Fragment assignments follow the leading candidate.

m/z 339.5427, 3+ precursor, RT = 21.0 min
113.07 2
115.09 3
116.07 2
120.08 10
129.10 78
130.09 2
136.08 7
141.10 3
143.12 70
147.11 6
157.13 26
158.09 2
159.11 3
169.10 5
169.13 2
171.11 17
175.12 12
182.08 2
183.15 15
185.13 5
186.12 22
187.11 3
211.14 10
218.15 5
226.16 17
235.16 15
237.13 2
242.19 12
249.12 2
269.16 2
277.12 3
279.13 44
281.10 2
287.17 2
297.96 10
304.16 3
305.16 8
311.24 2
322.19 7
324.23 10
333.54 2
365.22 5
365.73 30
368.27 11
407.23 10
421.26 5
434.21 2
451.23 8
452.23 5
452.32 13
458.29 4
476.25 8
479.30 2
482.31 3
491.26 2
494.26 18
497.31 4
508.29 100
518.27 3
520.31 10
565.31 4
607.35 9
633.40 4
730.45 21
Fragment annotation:
  182.08 y1
  279.13 y2
  407.23 y3
  520.31 y4
  633.40 y5
  730.45 y6
  365.73 y6^2+
  458.29 y8^2+
  287.17 b3
  497.31 b5
  269.16 b3-H2O
  479.30 b5-H2O
  333.54 precursor-H2O^3+
  324.23 internal PIL
  452.32 internal KPIL
  136.08 immonium Y
Plausible peptides:
  TGKPILKPY (firm, 99%)
Modified residues: none | Formula: C49H81N11O12 | Monoisotopic mass: 1015.6066 Da | Precursor error: -0.3 ppm | Bond coverage: 7 of 8 | Observed mass: 1015.606 Da | Peptide ends: one end was not made by the enzyme | Residues the ladder does not order: G2-K3

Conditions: Enzyme: trypsin. Instrument = Orbitrap Exploris 480; fragmentation = HCD.